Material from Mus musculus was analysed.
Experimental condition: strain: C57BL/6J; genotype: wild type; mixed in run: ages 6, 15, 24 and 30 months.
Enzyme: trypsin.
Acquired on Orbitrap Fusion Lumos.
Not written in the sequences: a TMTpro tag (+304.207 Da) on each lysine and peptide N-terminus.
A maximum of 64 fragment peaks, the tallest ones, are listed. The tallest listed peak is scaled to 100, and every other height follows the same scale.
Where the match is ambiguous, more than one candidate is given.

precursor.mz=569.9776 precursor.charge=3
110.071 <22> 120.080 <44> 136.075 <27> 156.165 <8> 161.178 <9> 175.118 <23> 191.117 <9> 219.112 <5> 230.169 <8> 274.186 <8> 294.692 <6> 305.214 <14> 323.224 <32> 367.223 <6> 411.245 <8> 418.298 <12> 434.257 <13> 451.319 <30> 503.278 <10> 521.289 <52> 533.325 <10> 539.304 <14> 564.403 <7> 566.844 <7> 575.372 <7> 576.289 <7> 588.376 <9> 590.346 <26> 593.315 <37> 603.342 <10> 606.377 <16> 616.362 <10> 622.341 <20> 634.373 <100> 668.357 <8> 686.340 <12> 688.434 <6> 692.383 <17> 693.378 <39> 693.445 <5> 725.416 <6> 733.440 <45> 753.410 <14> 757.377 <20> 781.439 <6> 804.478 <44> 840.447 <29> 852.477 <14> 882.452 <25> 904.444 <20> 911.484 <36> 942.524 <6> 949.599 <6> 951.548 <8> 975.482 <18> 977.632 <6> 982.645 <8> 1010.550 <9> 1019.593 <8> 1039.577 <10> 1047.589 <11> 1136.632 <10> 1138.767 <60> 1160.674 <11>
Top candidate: ESLVAFAM(ox)QHVR
Assignment confidence: 99%
Molecular formula: C69[13C]7H123N19[15N]2O21S | Monoisotopic mass: 1706.9099 Da | Precursor mass error: +0.6 ppm | Matched intensity: 57% | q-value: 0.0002 | Protein match: DnaJ homolog subfamily C member 10 (Dnajc10, Q9DC23) | Position in protein: 223-234 | Measured neutral mass: 1706.911 Da
Assignments: 110.07 -> imm. H; 120.08 -> imm. F; 175.12 -> y(1); 191.12 -> AF-CO internal; 219.11 -> AF internal; 274.19 -> y(2); 305.21 -> tag ion; 411.25 -> y(3); 434.26 -> b(1); 503.28 -> b(2)-H2O; 521.29 -> b(2); 539.30 -> y(4); 606.38 -> a(3); 616.36 -> b(3)-H2O; 622.34 -> y(5)-CH4SO; 634.37 -> b(3); 686.34 -> y(5); 693.38 -> y(6)-CH4SO; 733.44 -> b(4); 757.38 -> y(6); 804.48 -> b(5); 840.45 -> y(7)-CH4SO; 904.44 -> y(7); 911.48 -> y(8)-CH4SO; 951.55 -> b(6); 975.48 -> y(8); 1010.55 -> y(9)-CH4SO